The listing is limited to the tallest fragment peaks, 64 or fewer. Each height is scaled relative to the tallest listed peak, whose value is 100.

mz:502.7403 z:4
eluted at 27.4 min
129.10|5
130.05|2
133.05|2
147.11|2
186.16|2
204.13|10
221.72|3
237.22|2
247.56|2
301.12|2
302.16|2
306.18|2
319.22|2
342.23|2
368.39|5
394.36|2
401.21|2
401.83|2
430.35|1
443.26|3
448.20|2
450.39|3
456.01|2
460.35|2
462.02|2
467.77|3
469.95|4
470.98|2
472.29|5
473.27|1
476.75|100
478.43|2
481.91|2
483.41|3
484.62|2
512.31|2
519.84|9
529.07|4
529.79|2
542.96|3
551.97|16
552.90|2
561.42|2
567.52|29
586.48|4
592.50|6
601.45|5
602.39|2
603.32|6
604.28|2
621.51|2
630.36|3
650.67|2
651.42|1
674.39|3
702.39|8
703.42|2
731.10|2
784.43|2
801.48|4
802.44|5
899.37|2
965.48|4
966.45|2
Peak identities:
mz,ion
204.13,y2
319.22,y3
448.20,y4
443.26,b4
603.32,b5
702.39,b6
801.48,b7
630.36,b11++
301.12,y3-H2O
674.39,a6
604.28,b5 isotope
703.42,b6 isotope
Possible peptides:
  RGQTC[+57.0215]VVHYTGM[+57.0215]LEDGK (65%)
  RGQTC[+57.0215]VVH[+57.0215]YTGMLEDGK (20%)
Protein's organism: Mus musculus | Precursor neutral mass: 2006.932 Da

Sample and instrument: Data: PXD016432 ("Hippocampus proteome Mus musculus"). Sample from Mus musculus. Enzyme used for proteolysis: trypsin. Peptides were fragmented with HCD and the spectra were recorded on Orbitrap Fusion ETD. Low-resolution MS/MS; allow 0.5 m/z on fragment masses.